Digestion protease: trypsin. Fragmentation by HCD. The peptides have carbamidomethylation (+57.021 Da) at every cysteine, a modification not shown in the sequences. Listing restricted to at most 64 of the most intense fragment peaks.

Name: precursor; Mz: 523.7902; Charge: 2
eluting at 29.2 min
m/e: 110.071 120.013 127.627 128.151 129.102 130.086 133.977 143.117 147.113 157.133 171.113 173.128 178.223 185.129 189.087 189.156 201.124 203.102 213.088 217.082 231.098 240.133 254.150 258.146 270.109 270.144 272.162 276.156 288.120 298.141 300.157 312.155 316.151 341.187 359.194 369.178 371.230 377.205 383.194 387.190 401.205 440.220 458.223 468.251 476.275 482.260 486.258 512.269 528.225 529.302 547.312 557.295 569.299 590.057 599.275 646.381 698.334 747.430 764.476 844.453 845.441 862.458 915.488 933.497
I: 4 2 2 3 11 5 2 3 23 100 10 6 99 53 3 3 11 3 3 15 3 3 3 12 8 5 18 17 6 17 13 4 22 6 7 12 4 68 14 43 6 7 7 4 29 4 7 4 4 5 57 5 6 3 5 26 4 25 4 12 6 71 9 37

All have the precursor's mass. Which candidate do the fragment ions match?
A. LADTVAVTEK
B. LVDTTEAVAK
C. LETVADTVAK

Select A (LADTVAVTEK). Matched b and y ion counts: 12 for A, 2 for B and 2 for C.

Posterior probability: 99%
Peak labels:
129.102 → y1-H2O
130.086 → y1-NH3
143.117 → int(VA-CO)
147.113 → y1
157.133 → a2
171.113 → int(VA)
173.128 → int(TV-CO)
185.129 → b2
189.087 → int(DT-CO)
201.124 → int(TV)
203.102 → int(TE-CO)
213.088 → int(TE-H2O)
217.082 → int(DT)
231.098 → int(TE)
258.146 → y2-H2O
270.109 → int(ADT-H2O)
272.162 → a3
276.156 → y2
288.120 → int(ADT)
298.141 → int(DTV-H2O)
300.157 → b3
316.151 → int(DTV)
359.194 → y3-H2O
371.230 → int(TVAV)
377.205 → y3
383.194 → b4-H2O
387.190 → int(ADTV)
401.205 → b4
476.275 → y4
482.260 → b5-H2O
529.302 → y5-H2O
547.312 → y5
646.381 → y6
747.430 → y7
844.453 → y8-H2O
862.458 → y8
915.488 → y9-H2O
933.497 → y9